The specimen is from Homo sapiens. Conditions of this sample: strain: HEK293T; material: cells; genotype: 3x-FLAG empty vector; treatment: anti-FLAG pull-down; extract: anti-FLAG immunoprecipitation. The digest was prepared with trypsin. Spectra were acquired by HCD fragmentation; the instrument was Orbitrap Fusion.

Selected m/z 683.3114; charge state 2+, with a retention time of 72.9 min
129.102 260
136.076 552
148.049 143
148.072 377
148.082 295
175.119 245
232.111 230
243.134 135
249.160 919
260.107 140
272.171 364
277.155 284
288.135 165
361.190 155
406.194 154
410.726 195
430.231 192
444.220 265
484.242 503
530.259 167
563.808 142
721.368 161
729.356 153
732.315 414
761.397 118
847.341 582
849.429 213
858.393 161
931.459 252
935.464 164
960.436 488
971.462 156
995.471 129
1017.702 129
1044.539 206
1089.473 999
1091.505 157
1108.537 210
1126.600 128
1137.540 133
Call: YIEIDSDEEPR
Confidence in the match: 0.99
Other contenders: none close
Modified residues: none
Formula: C58H88N14O24
Theoretical neutral mass: 1364.6096 Da
Intensity explained: 49%
Cleavages seen: 7 of 10
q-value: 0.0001
Protein: Protein SDA1 homolog (SDAD1, Q9NVU7)
Residues: 580-590
Order not fixed by the main ion series: Y1-I2, S6-D7
Fragment annotation: y1 175.119, y2 272.171, y4 530.259, y6 732.315, y7 847.341, y8 960.436, y9 1089.473, b2 277.155, b3 406.194, a2 249.160, internal IE 243.134, imm Y 136.076